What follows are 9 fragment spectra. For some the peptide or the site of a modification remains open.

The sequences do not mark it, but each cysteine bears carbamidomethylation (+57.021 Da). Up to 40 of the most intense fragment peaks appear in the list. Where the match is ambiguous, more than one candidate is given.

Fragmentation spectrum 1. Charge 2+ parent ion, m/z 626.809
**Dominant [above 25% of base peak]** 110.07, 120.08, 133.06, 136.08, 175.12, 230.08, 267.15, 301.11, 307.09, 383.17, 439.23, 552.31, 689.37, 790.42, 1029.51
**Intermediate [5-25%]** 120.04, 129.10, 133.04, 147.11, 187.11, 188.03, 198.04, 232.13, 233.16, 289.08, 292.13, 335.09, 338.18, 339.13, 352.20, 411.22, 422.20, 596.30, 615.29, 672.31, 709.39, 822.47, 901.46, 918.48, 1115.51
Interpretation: QIQSLCYQVN
Est. probability: 40%
Fragment assignments: 133.06 is y(1) | 232.13 is y(2) | 352.20 is b(3)-18 | 439.23 is b(4)-18 | 552.31 is b(5)-18 | 133.04 is imm C(cam) | 136.08 is imm Y

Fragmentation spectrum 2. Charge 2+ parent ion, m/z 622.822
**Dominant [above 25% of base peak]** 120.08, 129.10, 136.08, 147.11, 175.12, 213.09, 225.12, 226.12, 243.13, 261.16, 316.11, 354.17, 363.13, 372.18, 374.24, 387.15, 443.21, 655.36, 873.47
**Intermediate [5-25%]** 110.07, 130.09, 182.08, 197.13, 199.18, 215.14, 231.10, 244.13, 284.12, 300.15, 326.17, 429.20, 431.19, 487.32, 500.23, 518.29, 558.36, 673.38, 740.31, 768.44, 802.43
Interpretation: [Formyl]-LTEAEDAIINK
Est. probability: 90%
Fragment assignments: 147.11 is y(1) | 261.16 is y(2) | 374.24 is y(3) | 487.32 is y(4) | 558.36 is y(5) | 673.38 is y(6) | 802.43 is y(7) | 873.47 is y(8) | 243.13 is b(2) | 372.18 is b(3) | 443.21 is b(4) | 129.10 is y(1)-18 | 130.09 is y(1)-17 | 244.13 is y(2)-17 | 225.12 is b(2)-18 | 354.17 is b(3)-18 | 740.31 is b(7)-18 | 215.14 is a(2) | 213.09 is int. TE-18 | 231.10 is int. TE | 300.15 is int. DAI | 316.11 is int. AED | 387.15 is int. AEDA | 429.20 is int. EDAI

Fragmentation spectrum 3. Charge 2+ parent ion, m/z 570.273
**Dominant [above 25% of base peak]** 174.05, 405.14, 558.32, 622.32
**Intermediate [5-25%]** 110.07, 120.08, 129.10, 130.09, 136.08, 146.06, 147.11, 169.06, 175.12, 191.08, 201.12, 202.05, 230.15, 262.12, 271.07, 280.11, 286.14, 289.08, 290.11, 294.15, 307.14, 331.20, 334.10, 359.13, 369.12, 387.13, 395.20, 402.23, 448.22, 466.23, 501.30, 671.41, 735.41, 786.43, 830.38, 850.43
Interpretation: AW[Dioxidation]DIGVATM[Oxidation]K
Est. probability: 90%
Fragment assignments: 147.11 is y(1) | 294.15 is y(2) | 395.20 is y(3) | 466.23 is y(4) | 622.32 is y(6) | 735.41 is y(7) | 850.43 is y(8) | 290.11 is b(2) | 405.14 is b(3) | 129.10 is y(1)-18 | 130.09 is y(1)-17 | 230.15 is y(2)-64 | 331.20 is y(3)-64 | 402.23 is y(4)-64 | 448.22 is y(4)-18 | 501.30 is y(5)-64 | 558.32 is y(6)-64 | 671.41 is y(7)-64 | 786.43 is y(8)-64 | 387.13 is b(3)-18 | 262.12 is a(2) | 286.14 is int. DIG

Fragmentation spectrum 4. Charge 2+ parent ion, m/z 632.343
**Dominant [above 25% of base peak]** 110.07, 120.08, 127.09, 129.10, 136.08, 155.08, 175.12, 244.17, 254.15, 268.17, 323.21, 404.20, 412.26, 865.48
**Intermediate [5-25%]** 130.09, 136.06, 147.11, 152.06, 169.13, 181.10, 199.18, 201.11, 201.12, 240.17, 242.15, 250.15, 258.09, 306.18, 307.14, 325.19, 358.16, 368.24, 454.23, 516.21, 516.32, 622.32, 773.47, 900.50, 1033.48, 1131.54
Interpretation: GPLMPVQQ[Deamidated]PAPK
Est. probability: 55%
Other contenders: GPLMPVQ[Deamidated]QPAPK (prob. 45%)
The fragments leave the site open.
Fragment assignments under the best match: 147.11 is y(1) | 244.17 is y(2) | 412.26 is y(4) | 865.48 is y(8) | 155.08 is b(2) | 268.17 is b(3) | 129.10 is y(1)-18 | 130.09 is y(1)-17 | 250.15 is b(3)-18 | 127.09 is a(2) | 240.17 is a(3) | 325.19 is int. PVQ | 454.23 is int. PVQQ[Deamidated] | 622.32 is int. PVQQ[Deamidated]PA

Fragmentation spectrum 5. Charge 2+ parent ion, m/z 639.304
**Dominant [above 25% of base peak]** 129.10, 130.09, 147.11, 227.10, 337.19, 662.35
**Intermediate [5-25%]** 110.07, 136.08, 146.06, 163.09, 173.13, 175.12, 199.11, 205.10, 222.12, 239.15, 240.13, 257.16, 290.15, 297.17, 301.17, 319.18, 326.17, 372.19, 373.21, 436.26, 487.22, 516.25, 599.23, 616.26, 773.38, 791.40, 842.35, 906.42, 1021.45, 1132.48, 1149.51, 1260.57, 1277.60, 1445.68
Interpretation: KQDDEPEVW[Trp->Kynurenin]K
Est. probability: 90%
Fragment assignments: 147.11 is y(1) | 337.19 is y(2) | 436.26 is y(3) | 662.35 is y(5) | 791.40 is y(6) | 906.42 is y(7) | 1021.45 is y(8) | 1149.51 is y(9) | 257.16 is b(2) | 372.19 is b(3) | 487.22 is b(4) | 616.26 is b(5) | 842.35 is b(7) | 129.10 is y(1)-18 | 130.09 is y(1)-17 | 319.18 is y(2)-18 | 773.38 is y(6)-18 | 1132.48 is y(9)-17 | 239.15 is b(2)-18 | 240.13 is b(2)-17 | 599.23 is b(5)-17 | 1277.60 is precursor | 199.11 is int. EP-28 | 227.10 is int. EP | 290.15 is int. VW[Trp->Kynurenin] | 326.17 is int. PEV | 516.25 is int. PEVW[Trp->Kynurenin]

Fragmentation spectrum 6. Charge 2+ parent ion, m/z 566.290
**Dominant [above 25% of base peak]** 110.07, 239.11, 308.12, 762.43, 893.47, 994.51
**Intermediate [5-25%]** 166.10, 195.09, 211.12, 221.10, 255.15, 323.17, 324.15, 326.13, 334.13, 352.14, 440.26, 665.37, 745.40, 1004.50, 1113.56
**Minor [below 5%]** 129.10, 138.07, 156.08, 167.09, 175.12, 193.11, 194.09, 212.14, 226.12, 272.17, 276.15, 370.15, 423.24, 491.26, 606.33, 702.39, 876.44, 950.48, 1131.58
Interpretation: HTMPPQPAPR
Est. probability: 99%
Fragment assignments: 175.12 is y(1) | 272.17 is y(2) | 440.26 is y(4) | 665.37 is y(6) | 762.43 is y(7) | 893.47 is y(8) | 994.51 is y(9) | 239.11 is b(2) | 370.15 is b(3) | 255.15 is y(2)-17 | 423.24 is y(4)-17 | 745.40 is y(7)-17 | 876.44 is y(8)-17 | 221.10 is b(2)-18 | 352.14 is b(3)-18 | 211.12 is a(2) | 1131.58 is precursor | 226.12 is int. PQ | 323.17 is int. PPQ | 491.26 is int. PPQPA | 110.07 is imm H

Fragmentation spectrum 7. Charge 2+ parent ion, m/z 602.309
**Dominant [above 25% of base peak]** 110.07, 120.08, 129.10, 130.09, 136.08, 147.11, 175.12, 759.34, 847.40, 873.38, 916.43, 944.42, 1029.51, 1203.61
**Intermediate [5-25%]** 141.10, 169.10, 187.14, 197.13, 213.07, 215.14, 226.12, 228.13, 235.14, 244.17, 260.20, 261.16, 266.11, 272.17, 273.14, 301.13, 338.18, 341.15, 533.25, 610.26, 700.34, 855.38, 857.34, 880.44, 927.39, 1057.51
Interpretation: [Formyl]-YGQRPENALK
Est. probability: 75%
Fragment assignments: 147.11 is y(1) | 260.20 is y(2) | 533.25 is b(4) | 759.34 is b(6) | 873.38 is b(7) | 944.42 is b(8) | 1057.51 is b(9) | 129.10 is y(1)-18 | 130.09 is y(1)-17 | 855.38 is b(7)-18 | 927.39 is b(8)-17 | 916.43 is a(8) | 1029.51 is a(9) | 1203.61 is precursor | 341.15 is int. PEN | 136.08 is imm Y

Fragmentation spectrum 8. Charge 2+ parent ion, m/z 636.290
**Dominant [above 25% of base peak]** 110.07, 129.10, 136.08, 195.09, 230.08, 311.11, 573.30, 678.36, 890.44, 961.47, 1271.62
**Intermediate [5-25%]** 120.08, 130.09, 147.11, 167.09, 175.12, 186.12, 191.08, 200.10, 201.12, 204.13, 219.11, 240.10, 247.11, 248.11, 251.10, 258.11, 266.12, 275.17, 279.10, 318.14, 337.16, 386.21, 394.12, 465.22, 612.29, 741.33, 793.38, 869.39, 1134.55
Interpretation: YM[Oxidation]APDSGVRPY
Est. probability: 85%
Fragment assignments: 678.36 is y(6) | 793.38 is y(7) | 890.44 is y(8) | 961.47 is y(9) | 311.11 is b(2) | 247.11 is b(2)-64 | 318.14 is b(3)-64 | 136.08 is imm Y

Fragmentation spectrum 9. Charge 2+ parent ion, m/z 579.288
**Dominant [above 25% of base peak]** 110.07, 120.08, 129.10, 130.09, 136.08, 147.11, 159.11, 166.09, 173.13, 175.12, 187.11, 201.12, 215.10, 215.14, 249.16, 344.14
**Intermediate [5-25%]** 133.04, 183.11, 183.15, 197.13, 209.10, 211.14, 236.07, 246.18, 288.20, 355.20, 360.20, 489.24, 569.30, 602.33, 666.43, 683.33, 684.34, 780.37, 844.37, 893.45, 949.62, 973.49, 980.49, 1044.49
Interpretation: LSLCNM[Oxidation]YLK
Est. probability: 99%
Fragment assignments: 147.11 is y(1) | 684.34 is y(5) | 844.37 is y(6) | 1044.49 is y(8) | 201.12 is b(2) | 129.10 is y(1)-18 | 130.09 is y(1)-17 | 780.37 is y(6)-64 | 893.45 is y(7)-64 | 980.49 is y(8)-64 | 183.11 is b(2)-18 | 173.13 is a(2) | 133.04 is imm C(cam) | 136.08 is imm Y

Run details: Organisms in this study: Spodoptera frugiperda and Trichoplusia ni. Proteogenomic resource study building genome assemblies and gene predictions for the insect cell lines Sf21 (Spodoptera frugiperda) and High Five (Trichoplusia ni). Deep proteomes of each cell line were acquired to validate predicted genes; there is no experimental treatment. Digested with trypsin. Processing: isotope clusters collapsed and converted to charge 1; other peaks left as measured.